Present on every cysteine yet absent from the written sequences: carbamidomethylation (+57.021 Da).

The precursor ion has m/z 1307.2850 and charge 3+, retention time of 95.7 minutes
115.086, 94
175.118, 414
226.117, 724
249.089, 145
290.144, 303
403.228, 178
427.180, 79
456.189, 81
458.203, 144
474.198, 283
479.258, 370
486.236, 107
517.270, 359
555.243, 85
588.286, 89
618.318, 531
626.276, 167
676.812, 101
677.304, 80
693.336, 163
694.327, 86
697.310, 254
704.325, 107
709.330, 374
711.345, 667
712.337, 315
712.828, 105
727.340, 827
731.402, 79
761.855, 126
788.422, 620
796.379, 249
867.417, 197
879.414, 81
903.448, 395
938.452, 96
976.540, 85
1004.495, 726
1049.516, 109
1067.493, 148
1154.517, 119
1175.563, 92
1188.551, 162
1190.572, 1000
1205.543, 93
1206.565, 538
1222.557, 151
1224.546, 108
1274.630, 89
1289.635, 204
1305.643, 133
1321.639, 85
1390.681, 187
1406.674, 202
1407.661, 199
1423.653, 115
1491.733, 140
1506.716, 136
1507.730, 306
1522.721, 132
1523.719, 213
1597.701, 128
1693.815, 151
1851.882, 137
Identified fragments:
  175.12 y1+
  290.14 y2+
  403.23 y3+
  517.27 y4+
  618.32 y5+
  731.40 y6+
  788.42 y7+
  903.45 y8+
  1004.50 y9+
  1206.57 y10+
  1305.64 y11+
  1406.67 y12+
  1507.73 y13+
  1693.82 y14+
  1851.88 y16+
  249.09 b2+
  474.20 b4+
  727.34 b7+
  1224.55 b12+
  1423.65 b15+
  1522.72 b16+
  1188.55 y10-H2O+
  456.19 b4-H2O+
  709.33 b7-H2O+
  226.12 int(PQ)
  427.18 int(PAEE)
  479.26 int(PQPGV)
  1523.72 b16+ M+1
Potential peptides:
- M[Oxidation]TPQPGVPAEEAGAAVAAESSTGTWTTVW[Oxidation]TDGLTNLDR (low)
- M[Oxidation]TPQPGVPAEEAGAAVAAESSTGTW[Oxidation]TTVWTDGLTNLDR (very low)
Too few site-determining ions to place the modification firmly.
Observed mass: 3918.833 Da

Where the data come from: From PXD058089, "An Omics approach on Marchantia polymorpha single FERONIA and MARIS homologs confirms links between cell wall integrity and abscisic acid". The sample derives from Marchantia polymorpha. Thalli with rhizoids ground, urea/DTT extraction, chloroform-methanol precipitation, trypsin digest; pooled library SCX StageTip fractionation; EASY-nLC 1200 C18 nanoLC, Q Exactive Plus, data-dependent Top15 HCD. Recorded for this sample: run type: fraction series; material: thallus with rhizoids; pooled conditions: Tak-1, Tak-2, Mpfer-1, Mpmri-1; extract: strong cation exchange fractionation; fraction: SCX fraction 5. The proteins had been digested by trypsin. Precursors were fragmented using HCD; instrument: Q Exactive Plus.